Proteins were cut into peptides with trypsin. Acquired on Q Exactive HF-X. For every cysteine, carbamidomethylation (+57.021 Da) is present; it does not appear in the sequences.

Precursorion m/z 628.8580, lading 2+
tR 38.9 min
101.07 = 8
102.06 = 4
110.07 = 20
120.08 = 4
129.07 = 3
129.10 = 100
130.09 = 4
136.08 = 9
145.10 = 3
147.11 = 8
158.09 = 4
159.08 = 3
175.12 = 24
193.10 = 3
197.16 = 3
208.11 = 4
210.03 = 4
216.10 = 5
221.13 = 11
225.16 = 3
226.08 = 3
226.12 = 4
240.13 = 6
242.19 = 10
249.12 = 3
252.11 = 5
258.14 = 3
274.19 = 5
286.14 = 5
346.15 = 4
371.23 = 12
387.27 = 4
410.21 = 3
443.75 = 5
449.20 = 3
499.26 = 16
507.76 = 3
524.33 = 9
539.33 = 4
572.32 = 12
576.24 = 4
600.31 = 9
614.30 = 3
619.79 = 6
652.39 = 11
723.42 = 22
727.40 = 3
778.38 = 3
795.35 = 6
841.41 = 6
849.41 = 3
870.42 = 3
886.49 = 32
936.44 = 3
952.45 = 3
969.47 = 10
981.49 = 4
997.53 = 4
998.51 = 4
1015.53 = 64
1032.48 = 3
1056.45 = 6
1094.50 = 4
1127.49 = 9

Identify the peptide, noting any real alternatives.
LKEYAQHLVR (0.99)

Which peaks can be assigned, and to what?
| m/z | ion |
|---|---|
| 1015.53 | y8 |
| 886.49 | y7 |
| 175.12 | y1 |
| 723.42 | y6 |
| 110.07 | imm(H) |
| 499.26 | y8-18(2+) |
| 371.23 | b3 |
| 572.32 | y9(2+) |
| 652.39 | y5 |
| 242.19 | b2 |
| 136.08 | imm(Y) |
| 524.33 | y4 |
| 101.07 | imm(Q) |
| 240.13 | int. KE-18 |
| 443.75 | y7(2+) |
| 274.19 | y2 |
| 998.51 | y8-17 |
| 158.09 | y1-17 |
| 387.27 | y3 |
| 997.53 | y8-18 |
| 102.06 | imm(E) |
| 258.14 | int. KE |
| 225.16 | b2-17 |

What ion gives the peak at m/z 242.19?
m/z 242.19 is b2: the first 2 residues (LK), charge 1+.

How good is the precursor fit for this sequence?
Calculated m/z 628.8591 implies an error of -1.8 ppm.